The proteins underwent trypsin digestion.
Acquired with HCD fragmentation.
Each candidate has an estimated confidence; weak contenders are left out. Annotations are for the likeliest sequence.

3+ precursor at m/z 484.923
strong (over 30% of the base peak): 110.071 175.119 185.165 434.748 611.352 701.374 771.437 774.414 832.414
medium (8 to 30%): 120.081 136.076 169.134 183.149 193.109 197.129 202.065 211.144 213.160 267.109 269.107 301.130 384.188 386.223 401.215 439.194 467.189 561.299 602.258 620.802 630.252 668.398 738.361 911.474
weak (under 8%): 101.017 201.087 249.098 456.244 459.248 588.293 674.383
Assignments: Imm-H at 110.071; Imm-Y at 136.076; y1 at 175.119; int. PL-CO at 183.149; a2 at 185.165; int. AE at 201.087; int. PL at 211.144; b2 at 213.160; int. EH-H2O at 249.098; int. EH at 267.109; int. HY at 301.130; y3-NH3 at 384.188; y3 at 401.215; y7 2+ at 456.244; int. AEEH at 467.189; y5 at 611.352; y10 2+ at 620.802; y6 at 774.414; y7 at 911.474
Likeliest peptide: VLAEEHYPLPER
Confidence: 70%
Other contenders: VIAEEHYPLPER 25%
The I/L forms fit the peaks equally well.
Measured neutral mass: 1451.747 Da